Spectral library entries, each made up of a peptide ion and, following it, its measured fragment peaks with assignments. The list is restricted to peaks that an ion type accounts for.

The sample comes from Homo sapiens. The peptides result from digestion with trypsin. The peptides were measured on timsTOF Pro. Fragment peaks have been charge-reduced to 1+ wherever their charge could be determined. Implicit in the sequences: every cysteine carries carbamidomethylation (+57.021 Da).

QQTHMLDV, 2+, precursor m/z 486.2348
233.111;2 y2, 239.112;10 b2-H2O, 240.097;3 b2-NH3, 257.124;5 b2, 313.638;5 b5++, 370.152;14 int(THM)
478.204;100 b4-NH3, 495.233;23 b4, 497.217;7 int(HMLD), 608.260;23 b5-H2O, 609.247;77 b5-NH3, 626.268;10 b5
715.340;10 y6, 721.341;6 b6-H2O, 722.329;52 b6-NH3, 837.359;94 b7-NH3, 854.376;3 b7
P(correct): 0.95

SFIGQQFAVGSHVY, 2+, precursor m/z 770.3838
314.143;6 int(GQQ), 348.189;12 b3, 404.192;12 int(QQF), 418.206;20 y3, 505.247;19 y4, 515.263;11 b5-H2O
562.260;100 y5, 644.326;20 y12-H2O++, 644.812;12 y12-NH3++, 661.331;61 b6, 732.367;67 y7, 879.435;97 b8
990.476;7 y9-NH3, 1007.498;66 y9, 1117.538;16 y10-H2O, 1135.560;7 y10, 1192.571;75 y11, 1305.670;15 y12
P(correct): 0.99